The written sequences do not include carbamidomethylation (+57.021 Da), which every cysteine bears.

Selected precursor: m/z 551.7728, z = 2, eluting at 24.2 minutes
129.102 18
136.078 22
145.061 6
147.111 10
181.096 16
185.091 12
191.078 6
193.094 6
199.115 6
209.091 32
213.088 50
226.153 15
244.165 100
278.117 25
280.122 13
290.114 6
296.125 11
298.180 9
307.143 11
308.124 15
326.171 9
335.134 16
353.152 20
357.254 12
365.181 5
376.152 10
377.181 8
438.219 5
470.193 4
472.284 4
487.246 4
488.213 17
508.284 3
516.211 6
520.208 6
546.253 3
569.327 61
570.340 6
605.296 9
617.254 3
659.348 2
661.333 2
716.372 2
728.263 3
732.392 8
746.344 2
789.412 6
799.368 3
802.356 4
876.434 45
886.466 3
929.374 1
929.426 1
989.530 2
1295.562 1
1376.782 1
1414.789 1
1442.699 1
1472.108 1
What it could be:
1) EPSGYPDIPK | 99%
Modified residues: none | Formula: C50H75N11O17 | Theoretical neutral mass: 1101.5342 Da | Explained intensity: 70% | Bond coverage: 9 of 9 | Observed mass: 1101.531 Da | Residues whose order the peaks leave open: none
Explained peaks:
147.11: y1
244.17: y2
357.25: y3
472.28: y4
569.33: y5
732.39: y6
789.41: y7
876.43: y8
487.25: y9^2
129.10: y1-H2O
226.15: y2-H2O
209.09: b2-H2O
296.13: b3-H2O
353.15: b4-H2O
516.21: b5-H2O
145.06: int(SG)
185.09: int(PS)
213.09: int(PD)
290.11: int(SGY-H2O)
308.12: int(SGY)
326.17: int(PDI)
376.15: int(YPD)
617.25: int(PSGYPD)
136.08: Imm-Y

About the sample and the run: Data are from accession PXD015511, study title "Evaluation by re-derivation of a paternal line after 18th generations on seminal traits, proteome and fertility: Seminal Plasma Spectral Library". The sample derives from Oryctolagus cuniculus. Sample conditions: strain: paternal line R; material: seminal plasma; extract: 1D SDS-PAGE gel slices, in-gel trypsin digest. Protein cleavage by trypsin. Note that the instrument was TripleTOF 5600.